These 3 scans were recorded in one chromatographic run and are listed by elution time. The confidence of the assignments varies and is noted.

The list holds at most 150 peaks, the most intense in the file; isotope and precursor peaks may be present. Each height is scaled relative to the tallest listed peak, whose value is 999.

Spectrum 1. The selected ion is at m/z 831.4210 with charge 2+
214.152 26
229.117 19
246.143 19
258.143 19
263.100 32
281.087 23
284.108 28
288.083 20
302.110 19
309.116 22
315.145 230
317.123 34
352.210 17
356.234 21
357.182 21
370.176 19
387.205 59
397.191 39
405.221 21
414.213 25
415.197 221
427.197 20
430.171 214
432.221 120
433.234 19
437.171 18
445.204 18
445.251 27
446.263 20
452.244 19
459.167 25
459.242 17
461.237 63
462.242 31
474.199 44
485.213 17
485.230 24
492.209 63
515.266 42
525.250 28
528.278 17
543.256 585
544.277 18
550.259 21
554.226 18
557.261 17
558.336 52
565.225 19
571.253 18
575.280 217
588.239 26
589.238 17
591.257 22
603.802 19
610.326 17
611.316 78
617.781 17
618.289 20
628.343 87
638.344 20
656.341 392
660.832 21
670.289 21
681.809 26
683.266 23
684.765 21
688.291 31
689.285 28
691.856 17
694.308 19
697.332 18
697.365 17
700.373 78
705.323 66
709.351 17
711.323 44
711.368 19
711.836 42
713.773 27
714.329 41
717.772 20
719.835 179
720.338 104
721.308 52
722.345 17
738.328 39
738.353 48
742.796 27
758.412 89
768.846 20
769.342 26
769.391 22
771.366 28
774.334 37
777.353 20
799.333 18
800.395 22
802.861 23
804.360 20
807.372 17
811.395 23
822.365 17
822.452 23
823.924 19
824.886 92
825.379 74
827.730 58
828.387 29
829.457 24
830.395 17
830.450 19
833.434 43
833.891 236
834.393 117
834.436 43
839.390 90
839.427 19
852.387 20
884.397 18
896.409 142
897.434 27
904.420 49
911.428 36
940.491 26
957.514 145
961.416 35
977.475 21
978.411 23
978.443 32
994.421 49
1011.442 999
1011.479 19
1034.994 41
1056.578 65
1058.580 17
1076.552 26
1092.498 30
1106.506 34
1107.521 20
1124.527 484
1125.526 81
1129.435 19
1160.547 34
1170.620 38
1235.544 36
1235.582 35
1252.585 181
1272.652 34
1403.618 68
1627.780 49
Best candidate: DFQTNVQAAELGVNR
Certainty: 0.90
Could also be: none
Ion assignments: y4+ 445.251; y5+ 558.336; y7+ 758.412; y8+ 829.457; y9+ 957.514; y10+ 1056.578; y11+ 1170.620; y13++ 700.373; b2+ 263.100; b4+ 492.209; b6+ 705.323; b8+ 904.420; y9-NH3+ 940.491; y13-NH3++ 691.856; b4-H2O+ 474.199; b5-H2O+ 588.239; b6-NH3+ 688.291; b5-H2O+ 13C 589.238

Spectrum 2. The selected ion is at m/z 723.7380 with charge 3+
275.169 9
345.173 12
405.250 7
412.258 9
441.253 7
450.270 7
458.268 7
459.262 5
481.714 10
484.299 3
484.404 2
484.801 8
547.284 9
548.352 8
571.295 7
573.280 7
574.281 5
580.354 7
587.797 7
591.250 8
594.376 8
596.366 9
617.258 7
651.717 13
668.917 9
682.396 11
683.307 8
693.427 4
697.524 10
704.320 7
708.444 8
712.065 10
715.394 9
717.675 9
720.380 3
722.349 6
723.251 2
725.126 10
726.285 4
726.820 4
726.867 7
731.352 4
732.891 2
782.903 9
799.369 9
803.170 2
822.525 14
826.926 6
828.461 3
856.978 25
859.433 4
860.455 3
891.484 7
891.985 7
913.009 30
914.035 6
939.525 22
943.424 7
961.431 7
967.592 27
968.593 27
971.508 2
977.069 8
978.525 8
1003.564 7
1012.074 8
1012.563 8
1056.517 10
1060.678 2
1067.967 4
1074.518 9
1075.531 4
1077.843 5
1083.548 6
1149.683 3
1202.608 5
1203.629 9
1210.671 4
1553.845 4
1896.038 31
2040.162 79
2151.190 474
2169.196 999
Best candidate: ESKIDMEQLKPLQQLIKQ
Certainty: 0.60
Could also be: none
Ion assignments: y2+ 275.169; y8+ 967.592; y8++ 484.299; y9++ 548.352; y11++ 668.917; y15++ 913.009; y16++ 977.069; y17+ 2040.162; b3+ 345.173; b4+ 458.268; b5+ 573.280; b6+ 704.320; b8+ 961.431; b9+ 1074.518; b10+ 1202.608; b15++ 891.484; b17++ 1012.074; y10-NH3++ 596.366; b8-H2O+ 943.424; b9-H2O+ 1056.517; b17-NH3++ 1003.564; prec+ 2169.196; b5+ 13C 574.281; b15++ 13C 891.985; y8+ 13C 968.593; b9+ 13C 1075.531

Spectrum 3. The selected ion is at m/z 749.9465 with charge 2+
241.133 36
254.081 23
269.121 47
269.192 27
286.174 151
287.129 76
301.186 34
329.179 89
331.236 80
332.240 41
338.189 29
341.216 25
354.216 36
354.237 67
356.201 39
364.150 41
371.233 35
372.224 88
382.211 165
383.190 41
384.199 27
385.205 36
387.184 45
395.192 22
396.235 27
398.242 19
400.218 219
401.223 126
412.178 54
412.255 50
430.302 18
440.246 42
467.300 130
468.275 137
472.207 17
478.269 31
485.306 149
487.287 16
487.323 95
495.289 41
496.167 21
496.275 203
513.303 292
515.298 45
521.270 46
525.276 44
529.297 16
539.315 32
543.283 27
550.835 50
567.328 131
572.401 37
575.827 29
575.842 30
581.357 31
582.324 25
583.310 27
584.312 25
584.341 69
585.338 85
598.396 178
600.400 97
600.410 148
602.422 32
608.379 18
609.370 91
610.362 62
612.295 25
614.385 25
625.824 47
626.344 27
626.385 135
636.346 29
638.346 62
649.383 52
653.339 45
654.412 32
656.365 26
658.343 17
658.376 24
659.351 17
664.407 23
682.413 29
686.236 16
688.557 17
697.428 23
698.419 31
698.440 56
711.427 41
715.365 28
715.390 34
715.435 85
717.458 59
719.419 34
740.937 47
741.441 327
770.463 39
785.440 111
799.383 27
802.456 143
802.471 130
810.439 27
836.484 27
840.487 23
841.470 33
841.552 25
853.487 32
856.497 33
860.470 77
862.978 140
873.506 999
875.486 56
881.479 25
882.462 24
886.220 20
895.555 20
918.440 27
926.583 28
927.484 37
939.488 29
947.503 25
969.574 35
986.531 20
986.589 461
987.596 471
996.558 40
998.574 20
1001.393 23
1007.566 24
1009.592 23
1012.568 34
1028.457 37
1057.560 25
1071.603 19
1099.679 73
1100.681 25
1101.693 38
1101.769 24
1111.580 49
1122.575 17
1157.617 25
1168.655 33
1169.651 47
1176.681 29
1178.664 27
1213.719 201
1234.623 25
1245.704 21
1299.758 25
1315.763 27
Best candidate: IATNILASDLGVIAK
Certainty: 0.99
Could also be: none
Ion assignments: y3+ 331.236; y4+ 430.302; y5+ 487.323; y6+ 600.410; y7+ 715.435; y8+ 802.471; y9+ 873.506; y10+ 986.589; y11+ 1099.679; y12+ 1213.719; b3+ 286.174; b4+ 400.218; b5+ 513.303; b6+ 626.385; b7+ 697.428; b10+ 1012.568; b12+ 1168.655; y7-NH3+ 698.419; y8-NH3+ 785.440; y10-NH3+ 969.574; y13-NH3++ 649.383; b4-H2O+ 382.211; b4-NH3+ 383.190; b5-H2O+ 495.289; b5-NH3+ 496.275; b6-H2O+ 608.379; b6-NH3+ 609.370; b9-H2O+ 881.479; b9-NH3+ 882.462; a4+ 372.224; a5+ 485.306; a6+ 598.396; prec-H2O++ 740.937; prec-NH3++ 741.441; int NIL 341.216; int NILA 412.255; y3+ 13C 332.240; b4+ 13C 401.223; y10+ 13C 987.596; y11+ 13C 1100.681; b12+ 13C 1169.651

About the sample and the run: Taxon: Flavobacterium johnsoniae. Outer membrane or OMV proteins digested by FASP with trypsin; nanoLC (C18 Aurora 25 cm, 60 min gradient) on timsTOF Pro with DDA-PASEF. Proteins were proteolysed with trypsin. MS/MS acquired on timsTOF Pro.